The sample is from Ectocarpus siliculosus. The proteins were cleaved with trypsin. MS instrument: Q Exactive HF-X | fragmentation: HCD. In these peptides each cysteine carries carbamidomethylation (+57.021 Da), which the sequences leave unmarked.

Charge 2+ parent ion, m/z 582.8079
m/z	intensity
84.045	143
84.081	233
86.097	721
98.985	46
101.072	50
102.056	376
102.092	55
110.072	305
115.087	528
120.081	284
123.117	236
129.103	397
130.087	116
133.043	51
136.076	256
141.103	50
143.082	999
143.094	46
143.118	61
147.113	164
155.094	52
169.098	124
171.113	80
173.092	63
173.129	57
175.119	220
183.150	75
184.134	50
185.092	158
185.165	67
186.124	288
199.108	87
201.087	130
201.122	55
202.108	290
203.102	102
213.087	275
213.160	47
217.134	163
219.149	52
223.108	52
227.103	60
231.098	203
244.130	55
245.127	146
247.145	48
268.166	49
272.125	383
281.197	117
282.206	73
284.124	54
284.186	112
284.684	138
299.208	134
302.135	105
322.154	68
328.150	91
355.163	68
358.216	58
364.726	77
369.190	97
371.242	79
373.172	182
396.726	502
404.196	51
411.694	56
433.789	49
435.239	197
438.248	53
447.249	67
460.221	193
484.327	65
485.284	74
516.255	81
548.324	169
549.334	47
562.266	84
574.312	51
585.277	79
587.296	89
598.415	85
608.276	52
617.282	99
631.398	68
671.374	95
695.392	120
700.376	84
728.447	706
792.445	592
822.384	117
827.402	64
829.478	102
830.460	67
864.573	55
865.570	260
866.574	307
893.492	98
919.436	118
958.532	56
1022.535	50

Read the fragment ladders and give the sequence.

Since the precursor at m/z 582.8079 has charge 2+, its neutral mass is 1163.601 Da.

y fragments, read from the C-terminus, starting with one water and one proton (19.018):
y1 175.119: +156.101 = R
y2 322.154: +147.035 = M(+15.99)
y3 435.239: +113.085 = L/I
y4 548.324: +113.085 = L/I
y5 695.392: +147.068 = F
y6 792.445: +97.053 = P
y7 893.492: +101.047 = T
y8 1022.535: +129.043 = E
From the last y ion up to MH+: 142.07 = maybe A + A

b-ion ladder, read starting at the N-terminus, from a single proton (1.007):
b2 143.082: +142.075 = maybe A + A
b3 272.125: +129.043 = E
b4 373.172: +101.047 = T

That gives [gap 142.075]ETPFLLM[Oxidation]R; these steps do not settle the rest. L = Leu or Ile.

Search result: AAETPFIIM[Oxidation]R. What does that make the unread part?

AA weighs 142.074, for the gap of 142.075.
Total: 1163.601 Da calculated, 1163.601 Da from the precursor.

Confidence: 99%
Peak labels:
immonium E-H2O 84.045
immonium L/I 86.097
immonium E 102.056
a2 115.087
immonium F 120.081
b2 143.082
y1 175.119
a3 244.130
b3 272.125
internal AET-H2O 284.124
internal AET 302.135
y2 322.154
internal ETP 328.150
b4-H2O 355.163
internal PFI 358.216
y6-CH4SO++ 364.726
y3-CH4SO 371.242
b4 373.172
y6++ 396.726
y3 435.239
y7-H2O++ 438.248
y7++ 447.249
y4-CH4SO 484.327
y4 548.324
y5 695.392
y6-CH4SO 728.447
y6 792.445
y7 893.492
y8-CH4SO 958.532
y8 1022.535